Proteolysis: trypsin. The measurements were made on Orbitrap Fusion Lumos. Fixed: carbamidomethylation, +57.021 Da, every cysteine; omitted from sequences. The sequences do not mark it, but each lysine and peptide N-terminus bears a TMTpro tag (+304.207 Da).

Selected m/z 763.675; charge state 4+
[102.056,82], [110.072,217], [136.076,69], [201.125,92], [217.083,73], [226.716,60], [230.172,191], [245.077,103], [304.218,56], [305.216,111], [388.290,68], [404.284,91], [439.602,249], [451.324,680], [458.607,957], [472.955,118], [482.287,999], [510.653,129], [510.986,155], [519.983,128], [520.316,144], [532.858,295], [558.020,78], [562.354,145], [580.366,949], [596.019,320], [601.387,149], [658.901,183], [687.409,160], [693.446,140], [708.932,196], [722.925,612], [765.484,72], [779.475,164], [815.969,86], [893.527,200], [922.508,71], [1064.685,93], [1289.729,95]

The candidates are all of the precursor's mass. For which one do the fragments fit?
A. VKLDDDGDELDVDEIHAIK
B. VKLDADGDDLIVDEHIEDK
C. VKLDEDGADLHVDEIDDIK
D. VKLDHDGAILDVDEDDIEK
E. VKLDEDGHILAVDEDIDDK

The peptide is VKLDHDGAILDVDEDDIEK (D).

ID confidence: firm
Annotation: y1 451.324 | y2 580.366 | y3 693.446 | b1 404.284 | b4 1064.685 | b4++ 532.858 | b5++ 601.387 | b6++ 658.901 | b6+++ 439.602 | b7++ 687.409 | b7+++ 458.607 | b8++ 722.925 | b8+++ 482.287 | b9++ 779.475 | b9+++ 519.983 | b11++ 893.527 | b11+++ 596.019 | y2-H2O 562.354 | internal-DE-CO 217.083 | internal-DE 245.077 | immonium E 102.056 | immonium H 110.072 | intact tag 305.216 | b9+++ isotope 520.316